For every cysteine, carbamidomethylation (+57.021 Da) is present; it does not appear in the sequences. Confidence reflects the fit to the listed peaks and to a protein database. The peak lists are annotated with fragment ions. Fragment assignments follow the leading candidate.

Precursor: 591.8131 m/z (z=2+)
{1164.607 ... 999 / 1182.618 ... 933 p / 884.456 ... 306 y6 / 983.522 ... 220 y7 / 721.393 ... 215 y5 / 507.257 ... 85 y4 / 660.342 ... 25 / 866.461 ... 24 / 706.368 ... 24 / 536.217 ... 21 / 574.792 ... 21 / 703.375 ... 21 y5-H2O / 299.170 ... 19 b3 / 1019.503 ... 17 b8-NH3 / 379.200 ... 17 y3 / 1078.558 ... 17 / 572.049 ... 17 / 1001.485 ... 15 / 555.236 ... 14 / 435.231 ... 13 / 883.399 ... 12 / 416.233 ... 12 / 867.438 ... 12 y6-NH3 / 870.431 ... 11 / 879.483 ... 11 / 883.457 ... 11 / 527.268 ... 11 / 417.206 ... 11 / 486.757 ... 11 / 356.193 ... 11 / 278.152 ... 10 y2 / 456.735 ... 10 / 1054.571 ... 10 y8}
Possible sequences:
1. QAVYK[hydroxyisobutyryl]QTMK [strong]
Modified residues: hydroxyisobutyrylation on K5
Elemental formula: C52H87N13O16S
Theoretical neutral mass: 1181.6114 Da
Explained intensity: 59%
Species: Mus musculus

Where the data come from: The sample was taken from Mus musculus. The proteins had been digested by trypsin. Measured on timsTOF Pro. Fragment peaks have been charge-reduced to 1+ wherever their charge could be determined.